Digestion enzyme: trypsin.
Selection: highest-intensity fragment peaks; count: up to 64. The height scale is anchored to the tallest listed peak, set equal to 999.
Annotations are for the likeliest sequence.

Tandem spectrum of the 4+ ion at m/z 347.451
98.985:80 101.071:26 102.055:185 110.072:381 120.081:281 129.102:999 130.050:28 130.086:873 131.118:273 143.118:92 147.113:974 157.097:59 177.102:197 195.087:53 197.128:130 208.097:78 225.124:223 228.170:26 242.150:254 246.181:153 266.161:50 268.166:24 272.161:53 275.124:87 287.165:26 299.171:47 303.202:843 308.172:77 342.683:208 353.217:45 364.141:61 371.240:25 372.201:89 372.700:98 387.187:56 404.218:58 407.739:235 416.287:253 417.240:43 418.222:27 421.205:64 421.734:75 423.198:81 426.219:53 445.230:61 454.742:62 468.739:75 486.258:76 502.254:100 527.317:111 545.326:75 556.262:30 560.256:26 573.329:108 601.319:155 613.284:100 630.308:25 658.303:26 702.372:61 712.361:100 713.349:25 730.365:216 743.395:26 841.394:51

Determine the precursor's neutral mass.
The m/z less the proton mass (1.00728), all multiplied by 4, is 1385.775 Da.

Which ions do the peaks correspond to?
147.113 = y1 | 246.181 = y2 | 303.202 = y3 | 416.287 = y4 | 545.326 = y5 | 573.329 = y11(2+) | 287.165 = y11(4+) | 242.150 = b2 | 299.171 = b3 | 743.395 = b7 | 372.201 = b7(2+) | 421.734 = b8(2+) | 486.258 = b9(2+) | 129.102 = y1-H2O | 130.086 = y1-NH3 | 228.170 = y2-H2O | 527.317 = y5-H2O | 225.124 = b2-NH3 | 157.097 = int GV | 195.087 = int HG | 275.124 = int HH | 308.172 = int GIH | 423.198 = int HGVE | 445.230 = int GIHH | 101.071 = Q immonium | 102.055 = E immonium | 110.072 = H immonium

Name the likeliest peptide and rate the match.
1. LQGIHHGVELGVK: confident